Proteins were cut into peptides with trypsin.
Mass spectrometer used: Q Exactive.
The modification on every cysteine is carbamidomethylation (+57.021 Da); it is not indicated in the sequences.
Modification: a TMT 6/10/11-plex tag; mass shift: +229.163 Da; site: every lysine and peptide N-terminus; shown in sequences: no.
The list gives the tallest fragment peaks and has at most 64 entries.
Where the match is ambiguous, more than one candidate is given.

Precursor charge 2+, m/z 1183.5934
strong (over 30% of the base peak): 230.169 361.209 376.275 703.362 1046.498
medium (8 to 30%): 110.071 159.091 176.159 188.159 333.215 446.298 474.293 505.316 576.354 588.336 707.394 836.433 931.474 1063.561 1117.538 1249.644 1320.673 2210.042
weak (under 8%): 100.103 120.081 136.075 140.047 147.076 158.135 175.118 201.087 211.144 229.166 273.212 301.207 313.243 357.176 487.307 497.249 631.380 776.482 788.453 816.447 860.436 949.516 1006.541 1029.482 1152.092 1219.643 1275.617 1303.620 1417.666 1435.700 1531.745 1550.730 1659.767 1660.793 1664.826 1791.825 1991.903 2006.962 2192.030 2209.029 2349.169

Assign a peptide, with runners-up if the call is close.
MINDIN[+0.9840]DAWGGLEMAEK (99%)

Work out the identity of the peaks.
159.09 is Imm-W, 201.09 is int(AE), 230.17 is cleaved tag, 333.22 is a1, 357.18 is int(GGLE), 361.21 is b1, 376.28 is y1, 446.30 is a2, 474.29 is b2, 487.31 is y2-H2O, 505.32 is y2, 576.35 is y3, 588.34 is b3, 703.36 is b4, 707.39 is y4, 788.45 is a5, 816.45 is b5, 836.43 is y5, 931.47 is b6, 949.52 is y6, 1006.54 is y7, 1029.48 is b7-NH3, 1046.50 is b7, 1063.56 is y8, 1117.54 is b8, 1249.64 is y9, 1275.62 is a9, 1303.62 is b9, 1320.67 is y10, 1417.67 is b11, 1435.70 is y11, 1550.73 is y12

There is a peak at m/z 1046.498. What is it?
That peak, m/z 1046.498, is b7: the first 7 residues (MINDIND), charge 1+.

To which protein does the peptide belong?
Alpha actinin (NEMVEDRAFT_v1g206855, A7S4X0), residues 356 to 372; number of other genes with the same peptide: 1.

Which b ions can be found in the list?
b1, b2, b3, b4, b5, b6, b7, b8, b9 and b11.

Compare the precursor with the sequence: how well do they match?
m/z calculated: 1183.5923. Resulting error: +1.0 ppm.